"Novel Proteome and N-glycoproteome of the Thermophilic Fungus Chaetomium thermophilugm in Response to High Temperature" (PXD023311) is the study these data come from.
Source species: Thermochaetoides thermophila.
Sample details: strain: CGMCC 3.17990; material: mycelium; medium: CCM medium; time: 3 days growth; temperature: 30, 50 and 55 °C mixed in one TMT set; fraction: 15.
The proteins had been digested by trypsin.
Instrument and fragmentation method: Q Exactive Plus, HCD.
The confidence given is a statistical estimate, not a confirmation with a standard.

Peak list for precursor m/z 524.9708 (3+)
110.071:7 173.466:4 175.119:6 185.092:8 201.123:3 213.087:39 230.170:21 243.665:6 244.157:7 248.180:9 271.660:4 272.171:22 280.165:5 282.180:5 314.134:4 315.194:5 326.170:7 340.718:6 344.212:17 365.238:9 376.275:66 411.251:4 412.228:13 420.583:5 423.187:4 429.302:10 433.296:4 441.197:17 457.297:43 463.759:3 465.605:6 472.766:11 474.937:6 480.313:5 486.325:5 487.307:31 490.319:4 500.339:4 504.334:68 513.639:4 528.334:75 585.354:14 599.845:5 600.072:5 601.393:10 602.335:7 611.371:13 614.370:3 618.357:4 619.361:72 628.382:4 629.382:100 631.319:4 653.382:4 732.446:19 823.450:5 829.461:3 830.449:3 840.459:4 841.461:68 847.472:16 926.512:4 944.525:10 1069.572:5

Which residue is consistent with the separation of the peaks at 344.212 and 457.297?
Gap of 113.085 observed, consistent with residue mass 113.084 for leucine or isoleucine (L/I).

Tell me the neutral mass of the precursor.
Using (m/z − 1.00728) × 3, the mass is 1571.891 Da.

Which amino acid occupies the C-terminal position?
Lysine, symbol K.

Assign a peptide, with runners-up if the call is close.
1. [+229.1629]-NIATPDLDQK[+229.1629] (near certain)

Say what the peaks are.
185.092: internal PD-CO, 213.087: internal PD, 230.170: cleaved tag, 244.157: y2-NH3^2, 314.134: internal TPD, 326.170: internal PDL, 344.212: b1, 376.275: y1, 429.302: a2, 441.197: internal PDLD, 457.297: b2, 463.759: y6-H2O^2, 472.766: y6^2, 486.325: y2-H2O, 487.307: y2-NH3, 500.339: a3, 504.334: y2, 528.334: b3, 602.335: y3-NH3, 611.371: b4-H2O, 619.361: y3, 629.382: b4, 732.446: y4, 823.450: b6-H2O, 829.461: y5-H2O, 830.449: y5-NH3, 841.461: b6, 847.472: y5, 926.512: y6-H2O, 944.525: y6, 1069.572: b8

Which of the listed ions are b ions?
b1, b2, b3, b4, b6 and b8.

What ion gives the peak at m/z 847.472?
Ion y5 is the peak at m/z 847.472: the last 5 residues (DLDQK), charge 1+.